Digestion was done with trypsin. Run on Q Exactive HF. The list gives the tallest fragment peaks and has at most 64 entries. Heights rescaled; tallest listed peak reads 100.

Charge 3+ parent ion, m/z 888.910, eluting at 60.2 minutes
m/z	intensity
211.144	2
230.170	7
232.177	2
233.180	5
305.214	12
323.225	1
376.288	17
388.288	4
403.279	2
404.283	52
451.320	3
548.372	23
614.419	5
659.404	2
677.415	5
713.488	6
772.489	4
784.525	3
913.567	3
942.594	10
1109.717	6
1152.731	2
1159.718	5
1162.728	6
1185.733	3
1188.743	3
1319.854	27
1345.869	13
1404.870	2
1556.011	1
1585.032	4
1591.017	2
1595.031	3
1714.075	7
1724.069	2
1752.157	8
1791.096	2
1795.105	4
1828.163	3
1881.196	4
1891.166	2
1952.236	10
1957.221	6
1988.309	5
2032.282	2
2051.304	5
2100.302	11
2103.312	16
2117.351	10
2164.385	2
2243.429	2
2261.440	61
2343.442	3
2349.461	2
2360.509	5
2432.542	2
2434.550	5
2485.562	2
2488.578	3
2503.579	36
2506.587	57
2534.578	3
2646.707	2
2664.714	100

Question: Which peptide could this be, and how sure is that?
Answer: [TMTpro]-VPLVAEK[TMTpro]PLK[TMTpro]EPK[TMTpro], 99%

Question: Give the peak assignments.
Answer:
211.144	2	PL internal
230.170	7	?
232.177	2	?
233.180	5	?
305.214	12	whole tag
323.225	1	?
376.288	17	a1
388.288	4	?
403.279	2	?
404.283	52	b1
451.320	3	y1
548.372	23	y2
614.419	5	b3
659.404	2	y3-H2O
677.415	5	y3
713.488	6	b4
772.489	4	EK[TMTpro]PL internal
784.525	3	b5
913.567	3	b6
942.594	10	PLVAEK[TMTpro] internal
1109.717	6	y4
1152.731	2	?
1159.718	5	?
1162.728	6	?
1185.733	3	?
1188.743	3	?
1319.854	27	y6
1345.869	13	b7
1404.870	2	?
1556.011	1	b9
1585.032	4	?
1591.017	2	?
1595.031	3	?
1714.075	7	?
1724.069	2	?
1752.157	8	y7
1791.096	2	?
1795.105	4	?
1828.163	3	?
1881.196	4	y8
1891.166	2	?
1952.236	10	y9
1957.221	6	?
1988.309	5	b10
2032.282	2	?
2051.304	5	y10
2100.302	11	?
2103.312	16	?
2117.351	10	b11
2164.385	2	y11
2243.429	2	y12-H2O
2261.440	61	y12
2343.442	3	?
2349.461	2	?
2360.509	5	?
2432.542	2	?
2434.550	5	?
2485.562	2	?
2488.578	3	?
2503.579	36	?
2506.587	57	?
2534.578	3	?
2646.707	2	?
2664.714	100	p

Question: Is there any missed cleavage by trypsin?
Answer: Cleavage was missed after K10, for a total of 1.

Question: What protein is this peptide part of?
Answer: Glycine--tRNA ligase (Gars1, Q5I0G4), residues 467 to 479.